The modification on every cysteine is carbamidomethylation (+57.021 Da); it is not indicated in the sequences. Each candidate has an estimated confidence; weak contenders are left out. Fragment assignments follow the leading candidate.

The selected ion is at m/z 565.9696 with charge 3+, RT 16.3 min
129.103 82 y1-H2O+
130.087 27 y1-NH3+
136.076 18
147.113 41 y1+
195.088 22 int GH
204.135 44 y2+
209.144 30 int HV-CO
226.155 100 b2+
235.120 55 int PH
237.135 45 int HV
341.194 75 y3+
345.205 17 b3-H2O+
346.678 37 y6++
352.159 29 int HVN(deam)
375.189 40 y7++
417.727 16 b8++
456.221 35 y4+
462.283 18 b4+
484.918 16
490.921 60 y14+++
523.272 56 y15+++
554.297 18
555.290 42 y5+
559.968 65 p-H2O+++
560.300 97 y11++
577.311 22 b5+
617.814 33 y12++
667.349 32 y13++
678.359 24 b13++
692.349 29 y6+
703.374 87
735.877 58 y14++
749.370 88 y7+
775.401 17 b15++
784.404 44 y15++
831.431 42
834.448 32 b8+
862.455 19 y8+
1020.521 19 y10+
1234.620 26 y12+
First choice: KPHVN(deam)VGTIGHVDHGK [firm]
Mods: deamidation on N5
Chemical formula: C74H118N24O22
Mass error: +1.0 ppm
Share of listed intensity explained: 89%
Bond coverage: 14 of 15
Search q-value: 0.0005
Measured neutral mass: 1694.887 Da
Residues whose order the peaks leave open: G7-T8

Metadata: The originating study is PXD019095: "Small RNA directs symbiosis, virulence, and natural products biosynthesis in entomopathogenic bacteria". The sample analysed here came from Photorhabdus laumondii. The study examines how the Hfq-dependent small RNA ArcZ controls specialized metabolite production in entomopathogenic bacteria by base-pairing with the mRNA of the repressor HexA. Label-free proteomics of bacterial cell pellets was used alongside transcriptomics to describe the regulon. Enzyme: trypsin. Acquisition instrument: Q Exactive.